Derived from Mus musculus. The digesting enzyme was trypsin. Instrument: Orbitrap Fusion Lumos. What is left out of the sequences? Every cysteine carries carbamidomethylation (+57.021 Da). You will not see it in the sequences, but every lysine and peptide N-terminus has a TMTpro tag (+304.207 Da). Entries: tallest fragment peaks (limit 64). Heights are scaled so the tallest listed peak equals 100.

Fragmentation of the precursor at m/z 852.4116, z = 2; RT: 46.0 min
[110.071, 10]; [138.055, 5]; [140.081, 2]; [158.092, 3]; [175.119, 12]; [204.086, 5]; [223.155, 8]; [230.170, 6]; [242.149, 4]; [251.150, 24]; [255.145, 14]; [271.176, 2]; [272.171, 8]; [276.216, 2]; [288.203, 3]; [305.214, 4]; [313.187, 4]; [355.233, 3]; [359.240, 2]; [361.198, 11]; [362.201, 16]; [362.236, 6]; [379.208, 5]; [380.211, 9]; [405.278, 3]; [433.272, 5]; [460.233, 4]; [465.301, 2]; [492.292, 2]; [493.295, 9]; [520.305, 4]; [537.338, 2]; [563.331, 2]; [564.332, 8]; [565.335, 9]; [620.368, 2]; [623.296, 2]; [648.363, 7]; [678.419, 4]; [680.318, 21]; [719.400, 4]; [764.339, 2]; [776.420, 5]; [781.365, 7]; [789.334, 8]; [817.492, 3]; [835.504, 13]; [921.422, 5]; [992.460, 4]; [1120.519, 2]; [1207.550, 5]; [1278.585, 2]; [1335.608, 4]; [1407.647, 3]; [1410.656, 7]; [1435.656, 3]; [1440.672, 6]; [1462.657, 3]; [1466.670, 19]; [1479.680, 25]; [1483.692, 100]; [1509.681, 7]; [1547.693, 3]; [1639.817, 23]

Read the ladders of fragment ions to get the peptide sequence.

Precursor: m/z 852.4116; charge: 2+; neutral mass: 1702.809 Da.

y series read C-terminus first; origin at water plus a proton (19.018):
y1 175.119: +156.101 = R
y2 272.171: +97.052 = P
y4 460.233: +188.062 = a mass that would fit G + M, or S + T
y5 623.296: +163.063 = Y
y6 680.318: +57.022 = G
y7 781.365: +101.047 = T
From the end of the y ladder to the whole peptide (MH+): 922.45 = residues left unassigned

Start at 1.007 (a proton) and follow the b series from the N-terminus:
b1 362.236: +361.229 = G with the terminal +304.21
b2 433.272: +71.036 = A
b3 520.305: +87.033 = S
b4 648.363: +128.058 = Q
b5 719.400: +71.037 = A
b6 776.420: +57.020 = G

Between the cleavages of b 776.420 and y 781.365, by the precursor mass: 147.04 = M(+15.99)

These singly charged ions give only part of the sequence: GASQAGM(ox)TGY[188.062]PR.

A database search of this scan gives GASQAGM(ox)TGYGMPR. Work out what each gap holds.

188.062: GM, 188.062 by calculation
The whole peptide comes to 1702.809 Da, against 1702.809 measured.

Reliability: 0.99
Fragment assignments:
y1 +R	175.119
y2 +P	272.171
y4 +GM	460.233
y5 +Y	623.296
y6 +G	680.318
y7 +T	781.365
b1 +G	362.236
b2 +A	433.272
b3 +S	520.305
b4 +Q	648.363
b5 +A	719.400
b6 +G	776.420
y1-NH3	158.092
y2-NH3	255.145
y7-NH3	764.339
y9-CH4SO	921.422
y10-CH4SO	992.460
y11-CH4SO	1120.519
y12-CH4SO	1207.550
y13-CH4SO	1278.585
a2	405.278
a4	620.368
intact tag	305.214